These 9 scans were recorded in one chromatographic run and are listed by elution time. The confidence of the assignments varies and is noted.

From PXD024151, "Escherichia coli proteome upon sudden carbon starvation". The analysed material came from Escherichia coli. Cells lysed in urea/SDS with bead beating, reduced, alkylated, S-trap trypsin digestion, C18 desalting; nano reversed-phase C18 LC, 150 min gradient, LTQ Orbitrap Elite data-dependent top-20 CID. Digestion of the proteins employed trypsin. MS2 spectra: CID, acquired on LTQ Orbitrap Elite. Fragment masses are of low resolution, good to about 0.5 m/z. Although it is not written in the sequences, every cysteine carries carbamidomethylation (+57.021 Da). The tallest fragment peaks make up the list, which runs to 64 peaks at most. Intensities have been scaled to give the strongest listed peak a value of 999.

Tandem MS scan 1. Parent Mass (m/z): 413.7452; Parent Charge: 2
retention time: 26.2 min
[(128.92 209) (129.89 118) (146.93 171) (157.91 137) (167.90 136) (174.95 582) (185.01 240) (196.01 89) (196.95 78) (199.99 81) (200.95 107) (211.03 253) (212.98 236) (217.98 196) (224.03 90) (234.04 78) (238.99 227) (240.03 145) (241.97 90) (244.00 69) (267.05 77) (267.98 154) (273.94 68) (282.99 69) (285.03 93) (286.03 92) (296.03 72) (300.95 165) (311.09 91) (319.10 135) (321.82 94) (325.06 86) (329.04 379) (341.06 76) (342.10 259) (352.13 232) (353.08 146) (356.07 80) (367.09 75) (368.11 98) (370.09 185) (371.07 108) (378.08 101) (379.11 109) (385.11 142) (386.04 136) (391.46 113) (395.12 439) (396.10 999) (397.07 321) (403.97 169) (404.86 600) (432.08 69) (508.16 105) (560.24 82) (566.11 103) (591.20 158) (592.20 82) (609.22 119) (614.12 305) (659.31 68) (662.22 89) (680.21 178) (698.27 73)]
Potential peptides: unassigned
Precursor neutral mass: 825.476 Da

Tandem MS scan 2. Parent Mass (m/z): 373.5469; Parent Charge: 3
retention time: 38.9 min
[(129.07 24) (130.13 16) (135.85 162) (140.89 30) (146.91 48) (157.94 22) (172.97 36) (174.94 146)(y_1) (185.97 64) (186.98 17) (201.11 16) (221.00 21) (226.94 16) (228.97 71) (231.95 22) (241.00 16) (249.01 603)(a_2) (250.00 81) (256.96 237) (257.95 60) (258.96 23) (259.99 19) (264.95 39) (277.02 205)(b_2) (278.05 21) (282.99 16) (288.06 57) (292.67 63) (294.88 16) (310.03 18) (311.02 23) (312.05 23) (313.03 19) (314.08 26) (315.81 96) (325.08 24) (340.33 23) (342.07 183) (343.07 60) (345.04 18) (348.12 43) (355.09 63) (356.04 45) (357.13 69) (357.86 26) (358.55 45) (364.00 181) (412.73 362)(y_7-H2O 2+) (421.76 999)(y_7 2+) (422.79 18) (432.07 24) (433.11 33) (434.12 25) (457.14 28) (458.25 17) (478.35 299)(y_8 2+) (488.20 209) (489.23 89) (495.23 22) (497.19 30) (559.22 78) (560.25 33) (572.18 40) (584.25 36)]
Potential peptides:
1) YIEEPIKAR: 0.60
2) something else: 0.40
Precursor neutral mass: 1117.619 Da

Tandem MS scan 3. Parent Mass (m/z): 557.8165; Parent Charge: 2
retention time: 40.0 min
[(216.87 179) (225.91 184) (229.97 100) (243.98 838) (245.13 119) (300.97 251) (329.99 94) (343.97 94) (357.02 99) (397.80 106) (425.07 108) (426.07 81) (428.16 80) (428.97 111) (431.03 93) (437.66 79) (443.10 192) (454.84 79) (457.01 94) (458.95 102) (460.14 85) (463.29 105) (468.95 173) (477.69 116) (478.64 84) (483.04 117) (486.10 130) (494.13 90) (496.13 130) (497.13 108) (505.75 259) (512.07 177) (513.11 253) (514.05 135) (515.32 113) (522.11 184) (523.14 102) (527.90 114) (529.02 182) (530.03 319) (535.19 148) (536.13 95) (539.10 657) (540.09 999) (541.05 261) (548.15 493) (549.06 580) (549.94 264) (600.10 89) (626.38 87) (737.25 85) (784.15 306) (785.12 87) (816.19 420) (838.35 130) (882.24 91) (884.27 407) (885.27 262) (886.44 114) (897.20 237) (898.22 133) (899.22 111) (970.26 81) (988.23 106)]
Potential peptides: no reliable match
Precursor neutral mass: 1113.618 Da

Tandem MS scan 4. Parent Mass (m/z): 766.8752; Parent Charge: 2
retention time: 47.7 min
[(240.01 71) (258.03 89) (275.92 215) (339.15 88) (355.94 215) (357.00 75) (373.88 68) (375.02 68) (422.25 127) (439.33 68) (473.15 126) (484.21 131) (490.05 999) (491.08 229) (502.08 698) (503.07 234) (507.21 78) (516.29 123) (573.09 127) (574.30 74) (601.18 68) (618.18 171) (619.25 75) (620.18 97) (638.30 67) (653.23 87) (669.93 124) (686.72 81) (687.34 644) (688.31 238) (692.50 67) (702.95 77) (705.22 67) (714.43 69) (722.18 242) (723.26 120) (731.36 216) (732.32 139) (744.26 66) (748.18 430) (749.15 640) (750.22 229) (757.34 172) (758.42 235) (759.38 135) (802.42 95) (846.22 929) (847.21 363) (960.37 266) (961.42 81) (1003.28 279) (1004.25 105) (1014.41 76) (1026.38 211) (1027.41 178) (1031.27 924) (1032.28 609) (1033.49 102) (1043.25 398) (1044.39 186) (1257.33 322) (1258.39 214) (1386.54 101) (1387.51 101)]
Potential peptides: unassigned
Precursor neutral mass: 1531.736 Da

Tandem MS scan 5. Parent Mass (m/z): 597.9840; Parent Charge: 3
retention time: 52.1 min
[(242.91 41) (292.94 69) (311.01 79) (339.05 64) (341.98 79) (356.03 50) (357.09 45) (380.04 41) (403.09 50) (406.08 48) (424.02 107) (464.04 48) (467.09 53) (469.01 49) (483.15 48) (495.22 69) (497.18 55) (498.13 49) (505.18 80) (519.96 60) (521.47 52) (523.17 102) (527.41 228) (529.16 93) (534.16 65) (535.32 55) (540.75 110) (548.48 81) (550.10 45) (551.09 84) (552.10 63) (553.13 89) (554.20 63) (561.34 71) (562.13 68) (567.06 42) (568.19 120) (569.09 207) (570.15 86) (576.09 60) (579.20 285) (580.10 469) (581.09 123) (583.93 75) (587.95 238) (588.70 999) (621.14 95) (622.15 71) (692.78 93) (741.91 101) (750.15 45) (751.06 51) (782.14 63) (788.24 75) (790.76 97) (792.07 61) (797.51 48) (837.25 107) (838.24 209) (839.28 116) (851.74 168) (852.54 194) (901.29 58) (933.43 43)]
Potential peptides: not identified
Precursor neutral mass: 1790.930 Da

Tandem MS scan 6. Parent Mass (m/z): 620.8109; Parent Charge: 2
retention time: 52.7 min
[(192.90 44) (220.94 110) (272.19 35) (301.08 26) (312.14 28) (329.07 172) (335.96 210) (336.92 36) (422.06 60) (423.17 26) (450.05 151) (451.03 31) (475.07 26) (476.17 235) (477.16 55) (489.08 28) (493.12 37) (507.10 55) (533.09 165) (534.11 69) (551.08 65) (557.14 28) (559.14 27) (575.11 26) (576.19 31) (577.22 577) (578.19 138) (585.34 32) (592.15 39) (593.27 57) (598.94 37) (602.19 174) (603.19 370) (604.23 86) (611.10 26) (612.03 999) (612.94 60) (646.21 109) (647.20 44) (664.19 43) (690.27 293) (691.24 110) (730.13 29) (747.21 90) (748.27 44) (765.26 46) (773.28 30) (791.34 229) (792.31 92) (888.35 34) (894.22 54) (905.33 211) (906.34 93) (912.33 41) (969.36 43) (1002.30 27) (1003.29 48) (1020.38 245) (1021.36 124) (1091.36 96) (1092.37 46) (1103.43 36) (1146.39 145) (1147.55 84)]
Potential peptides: unknown
Precursor neutral mass: 1239.607 Da

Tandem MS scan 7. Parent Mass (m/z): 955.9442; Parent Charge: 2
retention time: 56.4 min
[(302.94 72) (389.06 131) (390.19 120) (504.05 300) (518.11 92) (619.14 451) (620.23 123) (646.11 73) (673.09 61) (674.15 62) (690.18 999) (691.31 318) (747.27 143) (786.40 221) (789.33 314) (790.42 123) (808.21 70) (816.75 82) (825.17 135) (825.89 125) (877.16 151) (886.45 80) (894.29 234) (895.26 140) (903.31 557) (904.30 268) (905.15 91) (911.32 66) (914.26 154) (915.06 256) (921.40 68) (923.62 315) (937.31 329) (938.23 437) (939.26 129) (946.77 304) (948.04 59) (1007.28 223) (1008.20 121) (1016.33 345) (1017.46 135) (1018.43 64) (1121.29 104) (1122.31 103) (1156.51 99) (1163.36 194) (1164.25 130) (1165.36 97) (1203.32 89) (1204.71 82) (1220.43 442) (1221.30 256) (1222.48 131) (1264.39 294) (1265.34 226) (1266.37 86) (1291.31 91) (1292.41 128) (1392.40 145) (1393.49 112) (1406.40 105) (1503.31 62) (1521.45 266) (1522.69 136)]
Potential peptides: none found
Precursor neutral mass: 1909.874 Da

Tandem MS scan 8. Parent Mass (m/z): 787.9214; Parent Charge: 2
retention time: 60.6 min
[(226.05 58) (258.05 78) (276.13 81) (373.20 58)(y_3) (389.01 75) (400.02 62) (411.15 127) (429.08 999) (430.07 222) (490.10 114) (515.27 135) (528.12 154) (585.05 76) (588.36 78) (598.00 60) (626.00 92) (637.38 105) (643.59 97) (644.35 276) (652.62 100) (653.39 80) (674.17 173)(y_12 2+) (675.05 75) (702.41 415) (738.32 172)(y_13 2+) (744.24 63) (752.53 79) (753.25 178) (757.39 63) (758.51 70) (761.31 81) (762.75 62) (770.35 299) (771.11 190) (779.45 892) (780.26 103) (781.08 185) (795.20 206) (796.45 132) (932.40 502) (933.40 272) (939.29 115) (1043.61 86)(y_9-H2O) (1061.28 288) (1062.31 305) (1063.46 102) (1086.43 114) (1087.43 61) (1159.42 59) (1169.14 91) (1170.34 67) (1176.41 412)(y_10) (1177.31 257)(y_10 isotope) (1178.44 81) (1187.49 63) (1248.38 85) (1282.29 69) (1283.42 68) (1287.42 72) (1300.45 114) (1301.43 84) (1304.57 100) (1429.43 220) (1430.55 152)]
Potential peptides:
1) VEVADTNESKELLK: 0.40
2) something else: 0.60
Precursor neutral mass: 1573.828 Da

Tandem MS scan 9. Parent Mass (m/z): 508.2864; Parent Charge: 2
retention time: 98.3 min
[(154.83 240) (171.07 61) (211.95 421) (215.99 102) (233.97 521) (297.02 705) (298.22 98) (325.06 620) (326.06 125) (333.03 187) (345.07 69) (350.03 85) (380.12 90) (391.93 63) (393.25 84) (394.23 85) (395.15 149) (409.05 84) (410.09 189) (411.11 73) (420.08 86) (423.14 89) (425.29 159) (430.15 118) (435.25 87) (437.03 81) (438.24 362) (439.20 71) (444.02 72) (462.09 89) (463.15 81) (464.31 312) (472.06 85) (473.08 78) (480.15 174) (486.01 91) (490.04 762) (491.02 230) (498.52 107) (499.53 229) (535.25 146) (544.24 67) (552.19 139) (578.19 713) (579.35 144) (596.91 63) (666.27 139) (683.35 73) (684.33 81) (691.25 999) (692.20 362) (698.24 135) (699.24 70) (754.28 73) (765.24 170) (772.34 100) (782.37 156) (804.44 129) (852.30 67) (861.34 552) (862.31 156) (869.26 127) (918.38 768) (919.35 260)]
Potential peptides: unassigned
Precursor neutral mass: 1014.558 Da